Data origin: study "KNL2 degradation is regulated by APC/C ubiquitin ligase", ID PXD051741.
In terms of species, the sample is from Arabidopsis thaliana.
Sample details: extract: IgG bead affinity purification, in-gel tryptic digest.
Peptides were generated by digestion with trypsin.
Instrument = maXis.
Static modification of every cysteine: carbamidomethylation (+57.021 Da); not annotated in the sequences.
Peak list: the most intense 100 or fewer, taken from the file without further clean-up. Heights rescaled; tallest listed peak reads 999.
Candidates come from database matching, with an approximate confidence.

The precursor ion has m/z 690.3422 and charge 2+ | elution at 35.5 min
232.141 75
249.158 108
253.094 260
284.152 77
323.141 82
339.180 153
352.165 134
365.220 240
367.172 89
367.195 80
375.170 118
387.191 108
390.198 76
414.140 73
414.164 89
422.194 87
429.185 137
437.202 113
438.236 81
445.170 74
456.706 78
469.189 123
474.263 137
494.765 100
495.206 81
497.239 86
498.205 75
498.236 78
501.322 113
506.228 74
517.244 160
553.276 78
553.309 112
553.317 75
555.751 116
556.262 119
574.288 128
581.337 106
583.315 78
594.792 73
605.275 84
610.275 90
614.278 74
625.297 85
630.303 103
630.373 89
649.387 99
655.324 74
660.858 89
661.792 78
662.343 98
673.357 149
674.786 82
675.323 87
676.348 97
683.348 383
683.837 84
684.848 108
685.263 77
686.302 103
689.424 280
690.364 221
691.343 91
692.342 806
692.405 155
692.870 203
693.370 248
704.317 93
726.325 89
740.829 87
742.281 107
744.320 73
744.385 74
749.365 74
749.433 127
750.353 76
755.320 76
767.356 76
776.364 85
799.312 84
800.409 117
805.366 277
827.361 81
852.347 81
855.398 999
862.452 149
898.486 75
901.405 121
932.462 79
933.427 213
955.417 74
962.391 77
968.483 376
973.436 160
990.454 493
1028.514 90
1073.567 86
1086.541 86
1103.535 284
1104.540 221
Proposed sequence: LYIGQTDDLEGR [confident]
Modifications: none
Chemical formula: C59H94N16O22
Calculated monoisotopic mass: 1378.6729 Da
Error: -2.2 ppm
Explained intensity: 16%
Bond coverage: 7 of 11
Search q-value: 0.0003
Neutral mass: 1378.670 Da
Order not fixed by the main ion series: L1-Y2, L9-E10, G11-R12
Assignments:
| m/z | ion |
|---|---|
| 232.141 | y2 |
| 249.158 | a2 |
| 474.263 | y4 |
| 625.297 | y11-NH3++ |
| 686.302 | y6-H2O |
| 704.317 | y6 |
| 805.366 | y7 |
| 933.427 | y8 |
| 973.436 | y9-NH3 |
| 990.454 | y9 |
| 1103.535 | y10 |
| 1104.540 | y10 isotope |